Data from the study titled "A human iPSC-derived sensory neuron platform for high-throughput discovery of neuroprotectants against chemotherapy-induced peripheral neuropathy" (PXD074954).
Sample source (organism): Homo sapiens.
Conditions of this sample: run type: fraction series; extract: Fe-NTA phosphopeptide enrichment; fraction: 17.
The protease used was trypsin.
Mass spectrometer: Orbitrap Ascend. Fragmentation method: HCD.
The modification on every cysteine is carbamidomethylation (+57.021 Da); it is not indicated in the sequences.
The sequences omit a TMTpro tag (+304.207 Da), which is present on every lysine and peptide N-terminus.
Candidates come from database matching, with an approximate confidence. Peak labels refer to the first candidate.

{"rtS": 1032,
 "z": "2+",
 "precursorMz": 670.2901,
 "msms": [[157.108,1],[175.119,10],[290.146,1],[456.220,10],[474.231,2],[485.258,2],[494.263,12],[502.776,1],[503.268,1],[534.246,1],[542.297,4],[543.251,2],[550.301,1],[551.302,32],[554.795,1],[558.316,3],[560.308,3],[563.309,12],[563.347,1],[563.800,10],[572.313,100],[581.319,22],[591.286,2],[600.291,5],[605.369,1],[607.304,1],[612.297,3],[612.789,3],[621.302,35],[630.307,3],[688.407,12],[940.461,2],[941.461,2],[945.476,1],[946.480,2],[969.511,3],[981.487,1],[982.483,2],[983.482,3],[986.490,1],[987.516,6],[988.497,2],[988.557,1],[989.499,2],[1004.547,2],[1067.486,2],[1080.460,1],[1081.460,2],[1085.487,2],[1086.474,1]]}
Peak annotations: y1 = 175.119; y2 = 290.146; b3 = 605.369; y1-H2O = 157.108; y4-H3PO4 = 456.220; b4-H3PO4 = 688.407; b7-H3PO4 = 1067.486; b7-H3PO4(2+) = 534.246; precursor-H3PO4(2+) = 621.302
Match: GSRT[+79.9663]PS[+79.9663]DR
Est. probability: 95%
Other candidates: none in contention
Modified residues: phosphorylation on T4 and phosphorylation on S6
Molecular formula: C41[13C]7H85N15[15N]2O23P2
Matched intensity: 22%
From protein: Neuronal cell adhesion molecule (NRCAM, Q92823)
Organism: Homo sapiens
Precursor neutral mass: 1338.566 Da
Order taken from the database: G1-R3, T4-S6